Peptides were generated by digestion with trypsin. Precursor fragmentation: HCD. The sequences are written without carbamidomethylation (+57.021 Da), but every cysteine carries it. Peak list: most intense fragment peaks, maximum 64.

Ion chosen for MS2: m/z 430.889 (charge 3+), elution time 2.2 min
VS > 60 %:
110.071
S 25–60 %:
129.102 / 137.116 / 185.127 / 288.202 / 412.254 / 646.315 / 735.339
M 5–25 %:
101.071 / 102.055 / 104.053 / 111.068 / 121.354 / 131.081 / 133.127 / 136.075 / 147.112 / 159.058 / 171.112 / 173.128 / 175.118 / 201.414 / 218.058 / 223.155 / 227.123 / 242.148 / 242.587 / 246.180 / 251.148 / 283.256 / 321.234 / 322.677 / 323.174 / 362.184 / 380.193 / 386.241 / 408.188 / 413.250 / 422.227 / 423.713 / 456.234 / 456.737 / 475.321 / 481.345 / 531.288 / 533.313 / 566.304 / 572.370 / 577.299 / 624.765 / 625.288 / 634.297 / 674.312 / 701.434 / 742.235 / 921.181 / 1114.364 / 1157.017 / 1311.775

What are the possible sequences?
1. HLEHKDNELR 99%

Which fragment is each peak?
- 175.118: y1
- 288.202: y2
- 531.288: y4
- 646.315: y5
- 456.234: y7(2+)
- 577.299: y9(2+)
- 251.148: b2
- 380.193: b3
- 323.174: b5(2+)
- 362.184: b3-H2O
- 223.155: a2
- 102.055: imm. E
- 110.071: imm. H
- 456.737: y7(2+) isotope